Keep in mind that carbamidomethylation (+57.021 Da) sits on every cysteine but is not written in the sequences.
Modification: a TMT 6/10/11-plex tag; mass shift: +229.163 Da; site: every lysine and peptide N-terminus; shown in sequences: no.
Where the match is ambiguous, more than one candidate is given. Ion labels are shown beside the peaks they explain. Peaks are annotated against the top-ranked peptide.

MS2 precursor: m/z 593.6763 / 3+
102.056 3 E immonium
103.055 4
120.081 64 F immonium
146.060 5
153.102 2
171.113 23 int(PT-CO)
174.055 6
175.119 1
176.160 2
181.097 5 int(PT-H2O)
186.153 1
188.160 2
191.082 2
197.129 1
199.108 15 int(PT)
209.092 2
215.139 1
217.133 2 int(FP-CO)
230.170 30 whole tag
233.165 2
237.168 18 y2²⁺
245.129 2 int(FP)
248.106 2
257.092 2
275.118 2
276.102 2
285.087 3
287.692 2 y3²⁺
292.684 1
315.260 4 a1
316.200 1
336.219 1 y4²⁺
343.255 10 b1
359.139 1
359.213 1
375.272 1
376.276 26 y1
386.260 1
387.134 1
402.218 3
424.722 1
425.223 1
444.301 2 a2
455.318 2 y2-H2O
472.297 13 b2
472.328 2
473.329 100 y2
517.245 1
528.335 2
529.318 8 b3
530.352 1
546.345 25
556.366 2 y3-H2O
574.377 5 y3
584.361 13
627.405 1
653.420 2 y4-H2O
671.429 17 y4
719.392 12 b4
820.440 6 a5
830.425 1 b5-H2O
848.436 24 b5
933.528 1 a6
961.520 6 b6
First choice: LEGW[Trp->Kynurenin]ELFPTPK
Est. probability: 90%
Mods: oxidation to kynurenine on W4; Chemical formula: C79[13C]8H133N15[15N]2O22; Mass error: +2.8 ppm; Bond coverage: 10 of 10; Residues the ladder does not order: none

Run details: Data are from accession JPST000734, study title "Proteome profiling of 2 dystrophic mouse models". Organism: Mus musculus. Conditions of this sample: strain: C57BL/6 background; material: tibialis anterior muscle; health: mixed: healthy and Duchenne muscular dystrophy models; time: 16 weeks of age; multiplexed genotypes: wild type, mdx, mdx52 (3 mice each); fraction: IEF fraction 48. The digest was prepared with trypsin. MS2 spectra: HCD, acquired on Q Exactive.